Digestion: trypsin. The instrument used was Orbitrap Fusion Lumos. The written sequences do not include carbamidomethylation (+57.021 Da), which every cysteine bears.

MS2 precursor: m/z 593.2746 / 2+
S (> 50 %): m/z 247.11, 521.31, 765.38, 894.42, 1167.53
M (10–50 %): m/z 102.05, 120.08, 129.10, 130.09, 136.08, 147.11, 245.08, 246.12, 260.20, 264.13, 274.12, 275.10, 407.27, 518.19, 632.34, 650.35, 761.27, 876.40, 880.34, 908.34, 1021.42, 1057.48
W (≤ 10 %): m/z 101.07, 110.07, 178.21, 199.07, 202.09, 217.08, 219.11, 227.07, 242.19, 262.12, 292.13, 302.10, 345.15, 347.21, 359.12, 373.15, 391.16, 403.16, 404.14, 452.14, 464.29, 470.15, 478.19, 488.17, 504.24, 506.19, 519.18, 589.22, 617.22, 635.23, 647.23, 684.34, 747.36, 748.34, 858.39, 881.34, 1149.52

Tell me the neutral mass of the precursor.
In daltons, 1184.535, from (m/z − 1.00728) × 2.

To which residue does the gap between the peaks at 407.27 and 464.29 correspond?
A residue mass of 57.02, that of glycine (G), matches the observed gap of 57.02.

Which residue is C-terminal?
Lysine, written K.

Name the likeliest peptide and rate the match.
QYEDEGGFLK (confidence 99%)

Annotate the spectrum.
101.07,a1+
102.05,imm. E
120.08,imm. F
129.10,y1-H2O+
130.09,y1-NH3+
136.08,imm. Y
147.11,y1+
217.08,internal-ED-CO
227.07,internal-ED-H2O
242.19,y2-H2O+
245.08,internal-ED
260.20,y2+
262.12,internal-GGF
264.13,a2+
274.12,b2-H2O+
275.10,b2-NH3+
292.13,b2+
302.10,internal-DEG
359.12,internal-DEGG
391.16,internal-EGGF
403.16,b3-H2O+
404.14,b3-NH3+
407.27,y3+
464.29,y4+
518.19,b4-H2O+
519.18,b4-NH3+
521.31,y5+
632.34,y6-H2O+
647.23,b5-H2O+
650.35,y6+
747.36,y7-H2O+
761.27,b7-H2O+
765.38,y7+
876.40,y8-H2O+
894.42,y8+
908.34,b8-H2O+
1021.42,b9-H2O+
1057.48,y9+